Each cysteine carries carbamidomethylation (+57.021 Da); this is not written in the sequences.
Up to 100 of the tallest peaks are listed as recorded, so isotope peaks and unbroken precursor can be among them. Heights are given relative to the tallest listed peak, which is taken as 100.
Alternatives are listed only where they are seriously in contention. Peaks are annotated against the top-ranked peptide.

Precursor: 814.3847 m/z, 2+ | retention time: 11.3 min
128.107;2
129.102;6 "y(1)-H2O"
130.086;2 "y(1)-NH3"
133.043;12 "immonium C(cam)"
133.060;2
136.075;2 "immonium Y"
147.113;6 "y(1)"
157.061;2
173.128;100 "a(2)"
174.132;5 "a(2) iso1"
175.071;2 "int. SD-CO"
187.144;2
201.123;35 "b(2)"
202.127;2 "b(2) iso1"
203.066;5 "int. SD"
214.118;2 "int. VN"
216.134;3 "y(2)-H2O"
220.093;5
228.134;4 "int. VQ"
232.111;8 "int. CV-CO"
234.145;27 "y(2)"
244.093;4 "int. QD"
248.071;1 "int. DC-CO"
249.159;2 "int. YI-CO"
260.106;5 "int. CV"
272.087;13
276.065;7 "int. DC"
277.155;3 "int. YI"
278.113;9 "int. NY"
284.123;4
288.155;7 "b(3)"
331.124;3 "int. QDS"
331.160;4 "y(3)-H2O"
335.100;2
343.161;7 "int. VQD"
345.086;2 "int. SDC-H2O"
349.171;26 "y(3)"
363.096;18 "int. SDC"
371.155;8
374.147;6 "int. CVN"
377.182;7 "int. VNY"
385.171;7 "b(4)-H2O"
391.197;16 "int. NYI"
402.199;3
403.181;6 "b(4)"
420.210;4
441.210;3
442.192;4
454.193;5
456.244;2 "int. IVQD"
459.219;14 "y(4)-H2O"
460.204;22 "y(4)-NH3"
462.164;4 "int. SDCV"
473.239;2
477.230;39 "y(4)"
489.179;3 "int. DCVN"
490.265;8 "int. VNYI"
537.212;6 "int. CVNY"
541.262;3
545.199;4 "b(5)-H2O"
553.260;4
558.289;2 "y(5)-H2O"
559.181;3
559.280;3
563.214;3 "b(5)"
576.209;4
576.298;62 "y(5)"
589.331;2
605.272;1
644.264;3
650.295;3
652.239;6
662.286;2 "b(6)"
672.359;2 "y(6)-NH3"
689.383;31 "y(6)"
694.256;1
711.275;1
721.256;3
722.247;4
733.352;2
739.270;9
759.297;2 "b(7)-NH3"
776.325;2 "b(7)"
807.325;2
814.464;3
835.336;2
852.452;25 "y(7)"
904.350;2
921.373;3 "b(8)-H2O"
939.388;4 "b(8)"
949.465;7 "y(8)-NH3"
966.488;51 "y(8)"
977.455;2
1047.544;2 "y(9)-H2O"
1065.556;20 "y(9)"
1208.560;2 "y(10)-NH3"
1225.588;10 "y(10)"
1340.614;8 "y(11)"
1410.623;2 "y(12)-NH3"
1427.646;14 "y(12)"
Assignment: SLSDCVNYIVQDSK (confidence 99%)
Explained intensity: 85% | Backbone bonds with an ion: 12 of 13 | Observed mass: 1626.755 Da | Order not fixed by the main ion series: S1-L2

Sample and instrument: Proteolysis was carried out with trypsin. Source instrument: Orbitrap Fusion Lumos.